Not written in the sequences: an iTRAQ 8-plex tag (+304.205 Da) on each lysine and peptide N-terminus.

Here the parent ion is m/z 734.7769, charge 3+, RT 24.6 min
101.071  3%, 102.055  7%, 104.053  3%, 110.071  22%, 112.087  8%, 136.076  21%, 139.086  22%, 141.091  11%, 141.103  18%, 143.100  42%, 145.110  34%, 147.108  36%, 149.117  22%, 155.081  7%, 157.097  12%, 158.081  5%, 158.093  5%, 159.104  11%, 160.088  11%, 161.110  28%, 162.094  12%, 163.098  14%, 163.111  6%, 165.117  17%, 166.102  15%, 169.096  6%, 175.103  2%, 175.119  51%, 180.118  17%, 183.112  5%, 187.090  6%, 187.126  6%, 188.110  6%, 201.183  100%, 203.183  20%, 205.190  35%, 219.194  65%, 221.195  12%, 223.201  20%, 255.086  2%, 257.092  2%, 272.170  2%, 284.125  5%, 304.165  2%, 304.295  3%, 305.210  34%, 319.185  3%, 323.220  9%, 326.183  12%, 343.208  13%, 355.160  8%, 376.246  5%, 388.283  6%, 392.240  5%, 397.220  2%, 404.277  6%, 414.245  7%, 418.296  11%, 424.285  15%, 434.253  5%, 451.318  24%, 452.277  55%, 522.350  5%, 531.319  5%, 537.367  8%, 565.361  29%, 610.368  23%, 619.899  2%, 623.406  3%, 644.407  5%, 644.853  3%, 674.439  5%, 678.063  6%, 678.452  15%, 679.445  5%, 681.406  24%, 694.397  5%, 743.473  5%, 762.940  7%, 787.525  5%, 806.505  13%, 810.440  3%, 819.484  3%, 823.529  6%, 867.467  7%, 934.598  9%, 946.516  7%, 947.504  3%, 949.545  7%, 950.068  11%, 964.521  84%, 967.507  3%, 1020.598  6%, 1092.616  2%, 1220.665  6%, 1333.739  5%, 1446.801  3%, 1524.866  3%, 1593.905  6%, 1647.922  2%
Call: FILGAKPGEAPVAPAR
Posterior probability: 0.99
Other contenders: none found
Elemental formula: C88[13C]14H168N26[15N]2O25; Monoisotopic mass: 2201.3146 Da; Precursor error: -2.6 ppm; Explained intensity: 34%; Bond coverage: 12 of 15; Organism: Acanthochromis polyacanthus
Peak assignments:
- 102.055: E immonium
- 112.087: R-NH3 immonium
- 158.093: y1-NH3
- 175.119: y1
- 284.125: internal-PGE
- 305.210: intact tag
- 326.183: y3-NH3
- 343.208: y3
- 355.160: internal-PGEA
- 397.220: y4-NH3
- 414.245: y4
- 424.285: a1
- 452.277: b1
- 537.367: a2
- 565.361: b2
- 610.368: y6
- 619.899: b6 2+
- 678.452: b3
- 681.406: y7
- 762.940: y13 2+
- 806.505: b5
- 810.440: y8
- 819.484: y14 2+
- 867.467: y9
- 946.516: y10-H2O
- 947.504: y10-NH3
- 964.521: y10
- 1524.866: y13

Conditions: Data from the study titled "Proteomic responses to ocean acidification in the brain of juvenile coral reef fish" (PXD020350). Sample from Acanthochromis polyacanthus. Sample conditions: material: whole brain; time: juvenile, 5 weeks old; extract: protein, tryptic peptides, SCX fractionated; mixed channels: control and elevated CO2 (short-term, long-term, inter-generational) for sensitive and tolerant parental phenotypes. Digestion protease: trypsin. Which instrument? Q Exactive HF.